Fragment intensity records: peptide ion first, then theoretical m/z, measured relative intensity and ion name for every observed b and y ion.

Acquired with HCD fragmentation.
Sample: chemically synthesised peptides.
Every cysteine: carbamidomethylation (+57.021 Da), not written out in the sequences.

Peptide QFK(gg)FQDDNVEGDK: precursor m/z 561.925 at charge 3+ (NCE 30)
147.113[27.0] y1
262.140[10.0] y2
274.140[4.0] y5 2+
276.134[16.0] b2
319.161[66.0] y3
448.204[100.0] y4
512.230[10.0] b7 2+
518.272[14.0] b3
547.272[52.0] y5
661.315[49.0] y6
665.341[11.0] b4
704.821[15.0] y11 2+
776.342[56.0] y7
778.355[5.0] y12 2+
891.369[75.0] y8
1019.428[15.0] y9
1166.496[6.0] y10

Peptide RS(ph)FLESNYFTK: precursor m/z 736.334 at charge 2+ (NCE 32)
147.113[56.0] y1
248.160[100.0] y2
324.107[19.0] b2
395.229[49.0] y3
539.224[11.0] b8 2+
558.292[18.0] y4
584.259[15.0] b4
672.335[8.0] y5
713.302[24.0] b5
759.367[21.0] y6
800.334[8.0] b6
888.410[14.0] y7
914.377[57.0] b7
1001.494[7.0] y8
1077.440[56.0] b8
1148.562[12.0] y9
1224.509[24.0] b9
1325.556[3.0] b10

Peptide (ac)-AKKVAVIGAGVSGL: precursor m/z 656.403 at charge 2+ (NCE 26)
132.102[25.0] y1
189.123[27.0] y2
242.150[9.0] b2
276.155[100.0] y3
370.245[28.0] b3
375.224[13.0] y4
405.266[1.0] b8 2+
432.245[24.0] y5
440.784[4.0] b9 2+
469.295[66.0] b10 2+
503.282[12.0] y6
518.829[37.0] b11 2+
540.350[37.0] b5
560.304[76.0] y7
562.345[48.0] b12 2+
590.856[23.0] b13 2+
599.880[17.0] y13 2+
639.419[76.0] b6
673.388[52.0] y8
752.503[66.0] b7
772.456[10.0] y9
809.524[9.0] b8
843.493[6.0] y10
880.561[24.0] b9
937.583[24.0] b10
942.562[2.0] y11
1036.651[39.0] b11
1070.657[5.0] y12
1123.683[5.0] b12
1180.705[2.0] b13

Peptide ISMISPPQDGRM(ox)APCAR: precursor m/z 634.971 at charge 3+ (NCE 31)
175.119[5.0] y1
201.123[20.0] b2
332.164[14.0] b3
445.248[1.0] b4
467.721[13.0] y8 2+
525.234[3.0] y9 2+
574.277[1.0] y5
637.790[9.0] y11 2+
686.316[55.0] y12 2+
721.312[9.0] y6
729.832[100.0] y13 2+
786.375[34.0] y14 2+
851.895[22.0] y15 2+
895.411[28.0] y16 2+

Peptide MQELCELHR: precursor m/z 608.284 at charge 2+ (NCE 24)
175.119[16.0] y1
260.106[58.0] b2
312.178[18.0] y2
389.149[37.0] b3
414.213[2.0] y6 2+
425.262[10.0] y3
478.735[10.0] y7 2+
502.233[9.0] b4
542.764[26.0] y8 2+
554.305[13.0] y4
662.264[2.0] b5
714.335[46.0] y5
791.306[3.0] b6
827.419[42.0] y6
904.390[4.0] b7
956.462[100.0] y7
1041.449[9.0] b8
1084.520[8.0] y8

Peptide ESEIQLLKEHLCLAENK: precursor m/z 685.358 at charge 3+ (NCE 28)
147.113[20.0] y1
217.082[20.0] b2
261.156[70.0] y2
346.124[55.0] b3
390.198[10.0] y3
424.221[10.0] y7 2+
459.209[15.0] b4
461.235[10.0] y4
492.750[15.0] y8 2+
557.271[10.0] y9 2+
574.320[15.0] y5
587.267[10.0] b5
604.320[15.0] b10 2+
621.319[40.0] y10 2+
660.862[5.0] b11 2+
677.861[70.0] y11 2+
734.403[90.0] y12 2+
798.432[100.0] y13 2+
832.937[10.0] b14 2+
847.434[40.0] y7
854.974[55.0] y14 2+
897.459[25.0] b15 2+
919.496[35.0] y15 2+
954.480[15.0] b16 2+
963.012[10.0] y16 2+
984.493[10.0] y8
1113.536[10.0] y9
1207.632[10.0] b10

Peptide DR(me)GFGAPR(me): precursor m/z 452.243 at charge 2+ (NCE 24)
189.135[3.0] y1
286.151[2.0] b2
286.187[2.0] y2
394.730[100.0] y7 2+
414.246[3.0] y4
561.314[2.0] y5
618.336[14.0] y6
715.352[3.0] b7

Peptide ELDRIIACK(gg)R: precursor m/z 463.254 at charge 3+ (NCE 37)
175.119[33.0] y1
417.257[16.0] y2
514.262[19.0] b4
515.801[15.0] y7 2+
573.314[29.0] y8 2+
577.287[46.0] y3
627.346[11.0] b5
629.856[16.0] y9 2+
648.325[100.0] y4
761.409[15.0] y5
874.493[6.0] y6

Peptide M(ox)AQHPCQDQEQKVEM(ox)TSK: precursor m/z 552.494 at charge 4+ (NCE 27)
147.113[7.3] y1
219.080[4.9] b2
347.138[4.9] b3
419.721[2.4] y7 2+
483.750[7.3] y8 2+
484.197[9.8] b4
492.687[4.9] b8 2+
548.271[7.3] y9 2+
575.259[100.0] y14 3+
575.915[31.7] b14 3+
611.271[7.3] y5
612.300[9.8] y10 2+
620.945[7.3] y15 3+
658.610[4.9] b16 3+
663.632[12.2] y16 3+
669.814[9.8] y11 2+
687.311[34.2] y17 3+
710.339[9.8] y6
733.843[12.2] y12 2+
813.859[4.9] y13 2+
838.434[4.9] y7
862.385[9.8] y14 2+
863.370[4.9] b14 2+